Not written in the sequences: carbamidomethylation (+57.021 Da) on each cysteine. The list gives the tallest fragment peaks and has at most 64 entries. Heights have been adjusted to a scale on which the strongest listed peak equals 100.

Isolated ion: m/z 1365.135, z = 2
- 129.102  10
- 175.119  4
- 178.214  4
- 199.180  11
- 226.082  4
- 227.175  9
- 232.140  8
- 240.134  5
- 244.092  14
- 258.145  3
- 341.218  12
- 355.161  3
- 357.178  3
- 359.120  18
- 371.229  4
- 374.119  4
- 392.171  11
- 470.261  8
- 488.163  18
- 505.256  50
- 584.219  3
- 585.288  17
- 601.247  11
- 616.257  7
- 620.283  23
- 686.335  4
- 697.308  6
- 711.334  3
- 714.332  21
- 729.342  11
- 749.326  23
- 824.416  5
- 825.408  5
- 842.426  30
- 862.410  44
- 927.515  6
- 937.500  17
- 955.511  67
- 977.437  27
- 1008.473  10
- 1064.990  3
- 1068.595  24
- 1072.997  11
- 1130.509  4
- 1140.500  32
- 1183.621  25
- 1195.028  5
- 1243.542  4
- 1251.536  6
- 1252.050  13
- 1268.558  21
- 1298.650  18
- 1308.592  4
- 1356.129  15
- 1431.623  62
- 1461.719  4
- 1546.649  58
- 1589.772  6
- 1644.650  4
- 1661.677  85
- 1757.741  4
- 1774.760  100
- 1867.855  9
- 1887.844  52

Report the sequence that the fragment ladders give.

A neutral mass of 2728.255 Da follows from the precursor at m/z 1365.135 with charge 2+.

Reading from the C-terminal end, the y series starts at water plus a proton (19.018):
y1 175.119: +156.101 = R
y2 232.140: +57.021 = G
y3 392.171: +160.031 = C(+57.02)
y4 505.256: +113.085 = L/I
y5 620.283: +115.027 = D
y6 749.326: +129.043 = E
y7 862.410: +113.084 = L/I
y8 977.437: +115.027 = D
y9 1140.500: +163.063 = Y
y10 1268.558: +128.058 = Q
y11 1431.623: +163.065 = Y
y12 1546.649: +115.026 = D
y13 1661.677: +115.028 = D
y14 1774.760: +113.083 = L/I
y15 1887.844: +113.084 = L/I
MH+ minus the last y ion: 841.42 = a gap (residues unknown)

Take a proton (1.007) as the start and read the b series from the N-terminus:
b2 227.175: +226.168 = tentatively L/I + L/I
b3 341.218: +114.043 = N
b4 470.261: +129.043 = E
b5 585.288: +115.027 = D
b6 714.332: +129.044 = E
b7 842.426: +128.094 = K
b8 955.511: +113.085 = L/I
b9 1068.595: +113.084 = L/I
b10 1183.621: +115.026 = D
b11 1298.650: +115.029 = D
b12 1461.719: +163.069 = Y
b13 1589.772: +128.053 = Q
b15 1867.855: +278.083 = a gap that fits D + Y, or M + M(+15.99) (order open)

Putting the steps together: <gap 226.168>NEDEKLLDDYQYDLEDLCGR. This is not a full sequence. Leu and Ile weigh the same, so both are written L.

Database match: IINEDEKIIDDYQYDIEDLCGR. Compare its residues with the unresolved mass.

226.168: II, 226.168 by calculation
Its calculated mass is 2728.254 Da, and the precursor gives 2728.255.

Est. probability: 0.99
Peak labels:
ion	m/z
y(1)	175.119
a(2)	199.180
internal NE-H2O	226.082
b(2)	227.175
y(2)	232.140
internal EK-H2O	240.134
internal NE	244.092
internal EK	258.145
b(3)	341.218
internal INE	357.178
internal NED	359.120
internal EKI	371.229
internal EDE	374.119
y(3)	392.171
b(4)	470.261
internal NEDE	488.163
y(4)	505.256
b(5)	585.288
y(5)	620.283
a(6)	686.335
b(6)-NH3	697.308
b(6)	714.332
y(6)	749.326
b(7)-H2O	824.416
b(7)-H2O M+1	825.408
b(7)	842.426
y(7)	862.410
a(8)	927.515
b(8)-H2O	937.500
b(8)	955.511
y(8)	977.437
y(16)(2+)	1008.473
b(9)	1068.595
y(17)(2+)	1072.997
y(18)(2+)	1130.509
y(9)	1140.500
b(10)	1183.621
y(19)(2+)	1195.028
y(20)-NH3(2+)	1243.542
y(10)-NH3	1251.536
y(20)(2+)	1252.050
y(10)	1268.558
b(11)	1298.650
y(21)(2+)	1308.592
p-H2O(2+)	1356.129
y(11)	1431.623
b(12)	1461.719
y(12)	1546.649
b(13)	1589.772
y(13)-NH3	1644.650
y(13)	1661.677
y(14)-NH3	1757.741
y(14)	1774.760
b(15)	1867.855
y(15)	1887.844